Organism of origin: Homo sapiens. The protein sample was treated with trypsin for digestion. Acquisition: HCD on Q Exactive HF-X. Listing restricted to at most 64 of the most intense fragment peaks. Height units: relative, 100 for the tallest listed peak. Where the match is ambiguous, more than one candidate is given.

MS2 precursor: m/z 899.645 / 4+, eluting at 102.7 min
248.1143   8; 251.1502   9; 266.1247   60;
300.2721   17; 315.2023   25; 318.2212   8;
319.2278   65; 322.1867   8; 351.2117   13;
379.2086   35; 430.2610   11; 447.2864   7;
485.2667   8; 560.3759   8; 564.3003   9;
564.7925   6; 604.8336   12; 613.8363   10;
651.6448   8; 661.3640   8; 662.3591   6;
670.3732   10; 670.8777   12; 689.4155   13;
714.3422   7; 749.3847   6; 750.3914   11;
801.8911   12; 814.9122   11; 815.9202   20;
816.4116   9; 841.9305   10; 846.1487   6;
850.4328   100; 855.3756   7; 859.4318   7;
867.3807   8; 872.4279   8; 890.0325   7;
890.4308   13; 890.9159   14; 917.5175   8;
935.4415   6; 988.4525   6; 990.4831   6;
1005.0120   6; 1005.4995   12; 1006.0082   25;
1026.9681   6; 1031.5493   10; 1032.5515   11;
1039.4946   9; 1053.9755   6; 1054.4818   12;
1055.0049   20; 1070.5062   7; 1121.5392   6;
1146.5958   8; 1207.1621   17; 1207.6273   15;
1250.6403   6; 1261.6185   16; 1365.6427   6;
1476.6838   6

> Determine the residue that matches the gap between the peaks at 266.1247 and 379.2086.
The gap amounts to 113.0839; the matching residue is leucine or isoleucine (L/I) at residue mass 113.0841.

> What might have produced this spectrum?
* GAHLPGSVLHASVLC(cam)EDS(ph)GT(ph)GEDNDDLELQPAK(+4), probability 99%

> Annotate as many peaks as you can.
[(248.1143, "b3-H2O+"), (251.1502, "int HL"), (266.1247, "b3+"), (319.2278, "y3+"), (322.1867, "int AHL"), (351.2117, "a4+"), (379.2086, "b4+"), (430.2610, "y4-NH3+"), (447.2864, "y4+"), (485.2667, "b10++"), (560.3759, "y5+"), (564.3003, "b12++"), (564.7925, "y10-H2O++"), (604.8336, "b13-H2O++"), (613.8363, "b13++"), (670.3732, "b14++"), (670.8777, "b14++ M+1"), (689.4155, "y6+"), (750.3914, "b15++"), (814.9122, "b16++"), (872.4279, "b17++"), (917.5175, "y8+"), (935.4415, "b19-H3PO4++"), (1032.5515, "y9+"), (1146.5958, "y10+"), (1261.6185, "y11+")]

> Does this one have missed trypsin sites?
No missed cleavages.

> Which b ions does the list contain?
b3, b4, b10, b12, b13, b14, b15, b16 and b17.

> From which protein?
PiggyBac transposable element-derived protein 2 (PGBD2, Q6P3X8), residues 67 to 99.

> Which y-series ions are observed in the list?
y3, y4, y5, y6, y8, y9, y10 and y11.